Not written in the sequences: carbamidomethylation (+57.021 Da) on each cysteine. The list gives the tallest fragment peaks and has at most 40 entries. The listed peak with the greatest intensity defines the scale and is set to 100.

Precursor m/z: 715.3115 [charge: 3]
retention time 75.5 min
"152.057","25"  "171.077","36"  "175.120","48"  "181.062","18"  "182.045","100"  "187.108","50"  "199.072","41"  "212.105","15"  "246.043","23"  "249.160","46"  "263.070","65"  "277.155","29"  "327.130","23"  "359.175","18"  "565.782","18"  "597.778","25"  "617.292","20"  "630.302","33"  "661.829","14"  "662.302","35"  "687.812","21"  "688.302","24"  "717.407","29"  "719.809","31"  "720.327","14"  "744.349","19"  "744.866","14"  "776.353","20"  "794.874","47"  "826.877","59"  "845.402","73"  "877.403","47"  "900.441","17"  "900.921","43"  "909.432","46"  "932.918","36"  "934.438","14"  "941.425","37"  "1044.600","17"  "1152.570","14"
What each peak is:
| m/z | ion |
|---|---|
| 175.12 | y1 |
| 199.07 | b2-CH4SO |
| 263.07 | b2 |
| 327.13 | b3-CH4SO |
| 597.78 | y9++ |
| 617.29 | y5-CH4SO |
| 630.30 | y10-CH4SO++ |
| 662.30 | y10++ |
| 687.81 | y11-CH4SO++ |
| 688.30 | b6-H2O |
| 719.81 | y11++ |
| 744.35 | y12-CH4SO++ |
| 776.35 | y12++ |
| 794.87 | y13-CH4SO++ |
| 826.88 | y13++ |
| 845.40 | y14-CH4SO++ |
| 877.40 | y14++ |
| 909.43 | y15-CH4SO++ |
| 932.92 | y15-NH3++ |
| 941.43 | y15++ |
Candidate: DM[Oxidation]QTTIDELREDM[Oxidation]ETER (confidence 99%)
Modifications: oxidation on M2 and oxidation on M13
Formula: C83H138N24O38S2
Error: +3.8 ppm
Bonds covered: 8 of 16
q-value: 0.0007
Residues whose order the peaks leave open: D1-M2, L9-E16

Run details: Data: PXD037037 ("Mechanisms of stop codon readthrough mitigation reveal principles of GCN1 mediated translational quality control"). Species listed for the study: Caenorhabditis elegans and Homo sapiens. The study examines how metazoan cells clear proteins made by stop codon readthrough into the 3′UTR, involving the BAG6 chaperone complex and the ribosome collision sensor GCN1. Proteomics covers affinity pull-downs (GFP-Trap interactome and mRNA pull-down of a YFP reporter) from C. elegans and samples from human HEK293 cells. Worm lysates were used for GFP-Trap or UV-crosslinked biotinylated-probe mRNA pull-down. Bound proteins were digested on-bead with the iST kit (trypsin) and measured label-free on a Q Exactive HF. Proteins were subjected to digestion with trypsin. Fragmentation: HCD; instrument: Q Exactive HF.